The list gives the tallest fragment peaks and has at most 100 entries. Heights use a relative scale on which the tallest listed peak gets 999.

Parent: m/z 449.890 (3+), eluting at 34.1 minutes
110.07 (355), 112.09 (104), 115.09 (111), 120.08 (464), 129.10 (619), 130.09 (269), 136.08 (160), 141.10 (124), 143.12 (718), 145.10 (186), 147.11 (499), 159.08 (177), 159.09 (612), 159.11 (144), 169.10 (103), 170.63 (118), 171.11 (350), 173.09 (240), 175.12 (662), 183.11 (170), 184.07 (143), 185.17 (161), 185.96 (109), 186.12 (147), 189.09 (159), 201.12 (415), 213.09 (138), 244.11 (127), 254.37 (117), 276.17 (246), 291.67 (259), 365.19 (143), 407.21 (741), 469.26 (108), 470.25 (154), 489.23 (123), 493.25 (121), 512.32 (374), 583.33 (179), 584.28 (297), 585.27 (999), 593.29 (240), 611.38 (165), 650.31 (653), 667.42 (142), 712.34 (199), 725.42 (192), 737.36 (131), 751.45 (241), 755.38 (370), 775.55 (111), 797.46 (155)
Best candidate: ARQGGDLGWMTR (0.99)
Mods: none
Formula: C56H90N20O17S
Calculated mass: 1346.6514 Da
Matched intensity: 35%
Backbone bonds with an ion: 7 of 11
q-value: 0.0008
Measured neutral mass: 1346.648 Da
Residues whose order the peaks leave open: A1-G5
Peak annotations: 112.09 [immonium R-NH3], 159.09 [immonium W], 175.12 [y1], 276.17 [y2], 407.21 [y3], 470.25 [b5], 585.27 [b6], 593.29 [y4], 650.31 [y5], 737.36 [b8-H2O], 755.38 [b8]

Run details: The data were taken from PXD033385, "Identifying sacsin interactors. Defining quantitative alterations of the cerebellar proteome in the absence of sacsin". The study covers Homo sapiens and Mus musculus. Sample details: strain: C57BL/6; material: cerebellum; genotype: Sacs knockout; extract: whole tissue lysate (8 M urea); method: Orbitrap Exploris 480. The proteins had been digested by trypsin. MS/MS fragmentation: HCD.